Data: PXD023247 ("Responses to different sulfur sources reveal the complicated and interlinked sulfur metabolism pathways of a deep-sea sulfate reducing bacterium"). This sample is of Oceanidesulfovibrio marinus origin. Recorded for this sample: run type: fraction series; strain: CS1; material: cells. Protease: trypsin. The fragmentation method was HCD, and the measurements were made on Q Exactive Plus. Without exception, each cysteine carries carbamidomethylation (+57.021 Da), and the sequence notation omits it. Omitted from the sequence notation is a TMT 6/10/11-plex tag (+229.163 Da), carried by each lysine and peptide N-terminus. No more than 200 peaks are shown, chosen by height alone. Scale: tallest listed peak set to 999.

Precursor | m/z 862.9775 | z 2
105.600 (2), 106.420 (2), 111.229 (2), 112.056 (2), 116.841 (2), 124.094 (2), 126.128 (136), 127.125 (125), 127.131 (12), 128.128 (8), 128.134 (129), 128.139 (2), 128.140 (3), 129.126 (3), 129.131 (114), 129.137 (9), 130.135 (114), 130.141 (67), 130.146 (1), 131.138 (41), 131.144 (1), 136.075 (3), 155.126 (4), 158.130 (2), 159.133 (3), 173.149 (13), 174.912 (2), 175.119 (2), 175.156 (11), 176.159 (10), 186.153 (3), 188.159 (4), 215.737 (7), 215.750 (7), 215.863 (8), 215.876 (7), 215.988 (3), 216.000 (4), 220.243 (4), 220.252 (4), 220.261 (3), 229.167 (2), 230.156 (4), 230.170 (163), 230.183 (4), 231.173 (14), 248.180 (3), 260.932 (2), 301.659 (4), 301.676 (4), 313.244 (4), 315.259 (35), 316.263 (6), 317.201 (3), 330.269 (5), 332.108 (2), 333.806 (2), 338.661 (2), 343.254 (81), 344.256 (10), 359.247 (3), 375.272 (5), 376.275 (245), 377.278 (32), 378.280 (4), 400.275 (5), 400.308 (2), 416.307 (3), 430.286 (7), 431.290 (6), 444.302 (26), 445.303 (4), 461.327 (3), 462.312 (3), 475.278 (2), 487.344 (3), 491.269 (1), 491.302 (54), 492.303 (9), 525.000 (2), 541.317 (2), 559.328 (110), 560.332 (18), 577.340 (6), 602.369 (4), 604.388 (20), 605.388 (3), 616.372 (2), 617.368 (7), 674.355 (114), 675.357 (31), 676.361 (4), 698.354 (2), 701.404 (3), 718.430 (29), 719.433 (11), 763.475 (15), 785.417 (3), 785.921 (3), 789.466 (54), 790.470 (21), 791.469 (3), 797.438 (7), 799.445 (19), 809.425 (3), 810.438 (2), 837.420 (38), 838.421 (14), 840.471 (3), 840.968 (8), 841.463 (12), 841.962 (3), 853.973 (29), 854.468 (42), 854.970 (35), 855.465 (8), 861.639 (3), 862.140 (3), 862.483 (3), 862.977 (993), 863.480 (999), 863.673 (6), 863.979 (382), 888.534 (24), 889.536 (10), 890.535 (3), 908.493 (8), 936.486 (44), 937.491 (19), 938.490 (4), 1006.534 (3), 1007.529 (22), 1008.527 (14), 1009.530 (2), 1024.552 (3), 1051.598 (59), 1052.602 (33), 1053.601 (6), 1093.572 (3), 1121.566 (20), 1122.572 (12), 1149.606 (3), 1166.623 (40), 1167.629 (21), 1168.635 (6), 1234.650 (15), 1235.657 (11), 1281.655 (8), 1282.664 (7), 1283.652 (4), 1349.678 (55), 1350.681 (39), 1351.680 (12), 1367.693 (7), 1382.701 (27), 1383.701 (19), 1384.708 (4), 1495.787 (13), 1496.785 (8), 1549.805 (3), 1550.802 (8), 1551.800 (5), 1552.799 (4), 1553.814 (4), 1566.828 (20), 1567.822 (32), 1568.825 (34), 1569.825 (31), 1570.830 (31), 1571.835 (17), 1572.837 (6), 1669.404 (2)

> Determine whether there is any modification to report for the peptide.
None to report.

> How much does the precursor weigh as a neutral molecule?
1723.940 Da = 2 × (m/z − 1.00728).

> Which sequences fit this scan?
LTDDYVANIDK
Estimated probability: 99%

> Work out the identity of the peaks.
{"376.275": "y1", "491.302": "y2", "604.388": "y3", "718.430": "y4", "789.466": "y5", "888.534": "y6", "1051.598": "y7", "1166.623": "y8", "1281.655": "y9", "1382.701": "y10", "343.254": "b1", "444.302": "b2", "559.328": "b3", "674.355": "b4", "837.420": "b5", "936.486": "b6", "1007.529": "b7", "1121.566": "b8", "1234.650": "b9", "1349.678": "b10", "359.247": "y1-NH3", "701.404": "y4-NH3", "1149.606": "y8-NH3", "541.317": "b3-H2O", "315.259": "a1", "416.307": "a2", "809.425": "a5", "908.493": "a6", "1093.572": "a8", "853.973": "precursor-H2O²⁺", "854.468": "precursor-NH3²⁺", "862.977": "precursor²⁺", "332.108": "internal-TDD", "136.075": "immonium Y", "230.170": "tag ion", "126.128": "tag reporter", "127.125": "tag reporter", "127.131": "tag reporter", "128.128": "tag reporter", "128.134": "tag reporter", "128.139": "tag reporter", "128.140": "tag reporter", "129.126": "tag reporter", "129.131": "tag reporter", "129.137": "tag reporter", "130.135": "tag reporter", "130.141": "tag reporter", "130.146": "tag reporter", "131.138": "tag reporter", "131.144": "tag reporter", "231.173": "tag ion iso1", "316.263": "a1 iso1", "344.256": "b1 iso1", "377.278": "y1 iso1", "378.280": "y1 iso2", "445.303": "b2 iso1", "492.303": "y2 iso1", "560.332": "b3 iso1", "605.388": "y3 iso1", "675.357": "b4 iso1", "676.361": "b4 iso2", "719.433": "y4 iso1", "790.470": "y5 iso1", "791.469": "y5 iso2", "838.421": "b5 iso1", "854.970": "precursor-NH3²⁺ iso1", "855.465": "precursor-NH3²⁺ iso2", "863.480": "precursor²⁺ iso1", "863.979": "precursor²⁺ iso2", "889.536": "y6 iso1", "890.535": "y6 iso2", "937.491": "b6 iso1", "938.490": "b6 iso2", "1008.527": "b7 iso1", "1009.530": "b7 iso2", "1052.602": "y7 iso1", "1053.601": "y7 iso2", "1122.572": "b8 iso1", "1167.629": "y8 iso1", "1168.635": "y8 iso2", "1235.657": "b9 iso1", "1282.664": "y9 iso1", "1350.681": "b10 iso1", "1351.680": "b10 iso2", "1383.701": "y10 iso1", "1384.708": "y10 iso2"}

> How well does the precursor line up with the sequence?
Theoretical m/z = 862.9772, thus error = +0.4 ppm.